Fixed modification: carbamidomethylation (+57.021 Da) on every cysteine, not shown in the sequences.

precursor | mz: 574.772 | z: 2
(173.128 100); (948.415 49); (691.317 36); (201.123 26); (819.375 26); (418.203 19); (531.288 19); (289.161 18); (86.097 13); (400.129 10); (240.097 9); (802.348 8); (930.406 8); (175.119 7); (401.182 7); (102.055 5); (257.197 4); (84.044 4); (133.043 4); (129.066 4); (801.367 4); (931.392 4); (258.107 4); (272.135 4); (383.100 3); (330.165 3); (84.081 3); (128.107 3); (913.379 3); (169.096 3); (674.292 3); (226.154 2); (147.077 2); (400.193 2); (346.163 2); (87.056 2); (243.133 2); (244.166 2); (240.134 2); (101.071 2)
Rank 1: SIEQCLENR 99%
Molecular formula: C45H77N15O18S
Calculated mass: 1147.5292 Da
Share of listed intensity explained: 89%
Taxon: Sordaria macrospora
Measured neutral mass: 1147.529 Da
Peaks accounted for: 84.044 is E-H2O immonium, 86.097 is L/I immonium, 87.056 is N immonium, 101.071 is Q immonium, 102.055 is E immonium, 133.043 is C(cam) immonium, 173.128 is a2, 175.119 is y1, 201.123 is b2, 240.097 is int. EQ-H2O, 243.133 is int. IE, 258.107 is int. EQ, 272.135 is y2-NH3, 289.161 is y2, 330.165 is b3, 346.163 is y5 2+, 400.193 is y3-H2O, 418.203 is y3, 531.288 is y4, 674.292 is y5-NH3, 691.317 is y5, 801.367 is y6-H2O, 802.348 is y6-NH3, 819.375 is y6, 930.406 is y7-H2O, 931.392 is y7-NH3, 948.415 is y7

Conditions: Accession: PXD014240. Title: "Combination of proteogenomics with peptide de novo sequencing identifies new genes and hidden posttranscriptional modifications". This sample is of Sordaria macrospora origin. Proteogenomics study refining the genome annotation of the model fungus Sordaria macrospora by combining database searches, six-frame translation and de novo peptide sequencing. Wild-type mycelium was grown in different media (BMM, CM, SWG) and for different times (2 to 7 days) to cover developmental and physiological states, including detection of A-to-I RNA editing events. Sample details: strain: R19027 (wild type); genotype: wild type; genome: PRJNA391581; material: mycelium; time: 7 days; medium: BMM liquid medium; method: trypsin digestion, pH 8. The peptides result from digestion with trypsin.